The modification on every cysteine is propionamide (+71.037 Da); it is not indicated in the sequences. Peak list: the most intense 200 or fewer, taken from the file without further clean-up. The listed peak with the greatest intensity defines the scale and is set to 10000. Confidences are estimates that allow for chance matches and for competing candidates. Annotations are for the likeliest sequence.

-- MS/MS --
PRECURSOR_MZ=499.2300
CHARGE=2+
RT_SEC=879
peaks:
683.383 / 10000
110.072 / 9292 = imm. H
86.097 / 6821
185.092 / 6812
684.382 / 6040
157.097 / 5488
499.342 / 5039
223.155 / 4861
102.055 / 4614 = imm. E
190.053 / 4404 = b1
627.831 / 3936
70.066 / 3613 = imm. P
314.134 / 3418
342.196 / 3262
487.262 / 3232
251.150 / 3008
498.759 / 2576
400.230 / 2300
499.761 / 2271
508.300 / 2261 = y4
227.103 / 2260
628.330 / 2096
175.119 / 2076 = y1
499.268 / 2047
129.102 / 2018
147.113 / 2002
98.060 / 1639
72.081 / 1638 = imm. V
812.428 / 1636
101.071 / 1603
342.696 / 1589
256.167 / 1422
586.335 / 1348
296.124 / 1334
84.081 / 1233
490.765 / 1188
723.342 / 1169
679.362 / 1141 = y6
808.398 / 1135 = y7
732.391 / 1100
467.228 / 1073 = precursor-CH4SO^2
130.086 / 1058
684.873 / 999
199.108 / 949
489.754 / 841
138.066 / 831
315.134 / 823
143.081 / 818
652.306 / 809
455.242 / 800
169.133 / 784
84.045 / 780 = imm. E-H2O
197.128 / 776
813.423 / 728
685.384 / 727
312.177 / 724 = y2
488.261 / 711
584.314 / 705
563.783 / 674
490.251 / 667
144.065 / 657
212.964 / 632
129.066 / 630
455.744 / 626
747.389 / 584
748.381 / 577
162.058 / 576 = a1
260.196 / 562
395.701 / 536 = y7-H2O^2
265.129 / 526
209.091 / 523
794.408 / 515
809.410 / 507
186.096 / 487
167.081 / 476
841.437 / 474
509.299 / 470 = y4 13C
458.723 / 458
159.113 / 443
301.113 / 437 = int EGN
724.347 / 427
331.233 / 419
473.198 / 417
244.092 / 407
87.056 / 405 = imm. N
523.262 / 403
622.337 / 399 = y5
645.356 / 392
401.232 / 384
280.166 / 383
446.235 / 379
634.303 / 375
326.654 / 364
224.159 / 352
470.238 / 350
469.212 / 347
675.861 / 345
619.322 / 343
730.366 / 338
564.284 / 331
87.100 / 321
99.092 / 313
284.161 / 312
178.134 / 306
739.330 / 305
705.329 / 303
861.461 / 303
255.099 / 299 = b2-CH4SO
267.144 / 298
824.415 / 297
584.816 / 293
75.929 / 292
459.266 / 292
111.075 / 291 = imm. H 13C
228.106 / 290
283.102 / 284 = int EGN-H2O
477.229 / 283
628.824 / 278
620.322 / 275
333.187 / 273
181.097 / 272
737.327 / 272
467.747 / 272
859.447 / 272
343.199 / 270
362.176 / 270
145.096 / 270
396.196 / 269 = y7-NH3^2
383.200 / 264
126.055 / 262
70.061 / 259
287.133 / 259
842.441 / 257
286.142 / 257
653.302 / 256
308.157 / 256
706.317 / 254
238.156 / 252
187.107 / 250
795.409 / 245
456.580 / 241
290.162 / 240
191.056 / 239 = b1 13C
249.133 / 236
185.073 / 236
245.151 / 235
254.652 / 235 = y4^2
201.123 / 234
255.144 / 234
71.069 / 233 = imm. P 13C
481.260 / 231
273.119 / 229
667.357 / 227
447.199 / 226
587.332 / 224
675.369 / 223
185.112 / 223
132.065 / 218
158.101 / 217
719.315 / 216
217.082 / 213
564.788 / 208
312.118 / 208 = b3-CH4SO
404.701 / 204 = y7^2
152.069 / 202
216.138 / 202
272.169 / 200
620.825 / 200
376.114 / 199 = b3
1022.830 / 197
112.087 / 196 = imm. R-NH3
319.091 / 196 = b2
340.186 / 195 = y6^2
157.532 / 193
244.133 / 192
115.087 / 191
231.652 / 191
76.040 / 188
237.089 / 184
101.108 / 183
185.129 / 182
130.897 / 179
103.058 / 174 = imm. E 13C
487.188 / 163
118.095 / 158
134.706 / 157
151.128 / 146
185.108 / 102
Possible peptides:
* [+42.0106]-M[+15.9949]EGNPVHR, firm, 99%
Intensity explained: 22% | From protein: Acyl-coenzyme A oxidase (ACOX2, A0AAA9TCA5) | Species: Bos taurus | Observed mass: 996.445 Da | Order not fixed by the main ion series: P5-V6

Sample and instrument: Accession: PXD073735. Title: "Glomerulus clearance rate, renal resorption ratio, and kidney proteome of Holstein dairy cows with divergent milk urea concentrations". Sampled organism(s): Bos taurus. Sample conditions: strain: German Holstein; material: kidney cortex and medulla; medium: total mixed ration, 15% crude protein. Digestion: trypsin. The measurements were made on Q Exactive HF.